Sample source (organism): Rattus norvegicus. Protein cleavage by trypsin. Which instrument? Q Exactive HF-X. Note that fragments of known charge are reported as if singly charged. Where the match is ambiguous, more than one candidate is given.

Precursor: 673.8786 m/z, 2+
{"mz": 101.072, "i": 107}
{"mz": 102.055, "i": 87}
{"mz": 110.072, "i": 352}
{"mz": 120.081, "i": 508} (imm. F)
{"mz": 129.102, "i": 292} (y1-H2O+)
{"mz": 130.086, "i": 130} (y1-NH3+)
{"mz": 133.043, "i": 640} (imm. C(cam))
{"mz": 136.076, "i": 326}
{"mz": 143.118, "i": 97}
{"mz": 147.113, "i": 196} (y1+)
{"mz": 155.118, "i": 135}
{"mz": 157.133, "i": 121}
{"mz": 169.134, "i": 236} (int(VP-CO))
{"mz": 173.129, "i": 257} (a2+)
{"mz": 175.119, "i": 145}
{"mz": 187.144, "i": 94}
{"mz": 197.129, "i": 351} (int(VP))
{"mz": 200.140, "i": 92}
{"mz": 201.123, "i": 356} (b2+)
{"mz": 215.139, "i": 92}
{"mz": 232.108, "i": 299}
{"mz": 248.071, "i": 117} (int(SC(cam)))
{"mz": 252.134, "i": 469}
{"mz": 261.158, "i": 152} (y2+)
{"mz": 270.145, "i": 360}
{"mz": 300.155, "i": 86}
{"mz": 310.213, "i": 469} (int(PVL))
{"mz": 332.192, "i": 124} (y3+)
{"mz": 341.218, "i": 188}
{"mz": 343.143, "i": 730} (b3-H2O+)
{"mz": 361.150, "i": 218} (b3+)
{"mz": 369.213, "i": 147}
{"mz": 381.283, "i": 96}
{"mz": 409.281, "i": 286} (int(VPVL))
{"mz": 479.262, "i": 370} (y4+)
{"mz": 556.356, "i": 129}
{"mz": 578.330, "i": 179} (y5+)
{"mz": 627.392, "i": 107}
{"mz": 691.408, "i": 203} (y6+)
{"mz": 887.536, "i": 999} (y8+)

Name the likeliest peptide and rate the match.
LSC(cam)VPVLVFANK 99%

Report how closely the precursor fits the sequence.
The theoretical value, m/z 673.8787, yields a relative error of -0.1 ppm.

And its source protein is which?
ADP-ribosylation factor-like protein 3 (Arl3, P37996), residues 116 to 127.